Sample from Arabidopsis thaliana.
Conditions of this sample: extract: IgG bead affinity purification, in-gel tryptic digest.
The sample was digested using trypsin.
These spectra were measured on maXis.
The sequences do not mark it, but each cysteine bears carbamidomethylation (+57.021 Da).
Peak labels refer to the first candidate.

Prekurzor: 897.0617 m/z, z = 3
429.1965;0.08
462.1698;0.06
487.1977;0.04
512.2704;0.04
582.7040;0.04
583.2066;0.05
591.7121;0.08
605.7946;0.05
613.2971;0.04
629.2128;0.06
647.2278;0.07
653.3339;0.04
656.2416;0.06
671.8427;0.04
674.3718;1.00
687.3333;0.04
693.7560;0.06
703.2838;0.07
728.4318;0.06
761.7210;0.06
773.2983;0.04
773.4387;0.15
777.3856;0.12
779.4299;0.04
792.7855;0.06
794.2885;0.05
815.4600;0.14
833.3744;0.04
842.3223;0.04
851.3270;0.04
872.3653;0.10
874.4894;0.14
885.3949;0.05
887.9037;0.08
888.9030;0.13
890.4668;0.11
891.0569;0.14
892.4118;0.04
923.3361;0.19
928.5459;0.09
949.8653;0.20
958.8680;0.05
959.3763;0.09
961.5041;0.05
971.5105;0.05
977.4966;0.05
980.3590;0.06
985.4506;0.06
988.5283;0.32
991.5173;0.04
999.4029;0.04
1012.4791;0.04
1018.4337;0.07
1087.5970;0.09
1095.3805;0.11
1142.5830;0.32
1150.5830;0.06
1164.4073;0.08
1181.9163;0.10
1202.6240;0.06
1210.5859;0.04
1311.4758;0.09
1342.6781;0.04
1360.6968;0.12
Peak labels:
- 674.3718: y6
- 988.5283: y9
- 923.3361: b7
- 773.4387: y7
- 891.0569: precursor-H2O+++
- 874.4894: y8
- 1360.6968: y13
- 1095.3805: b9
- 1311.4758: b11-H2O
- 1087.5970: y10
- 1164.4073: b10-H2O
- 647.2278: b5
- 629.2128: b5-H2O
- 980.3590: b8
- 1202.6240: y11
- 794.2885: b6
- 971.5105: y9-NH3
- 487.1977: b4
- 1342.6781: y13-H2O
- 671.8427: y13-H2O++
Assignment: [Delta:H(2)C(2)]-VCNSCFEGDSFGTDVNTVPSTIEK - 80%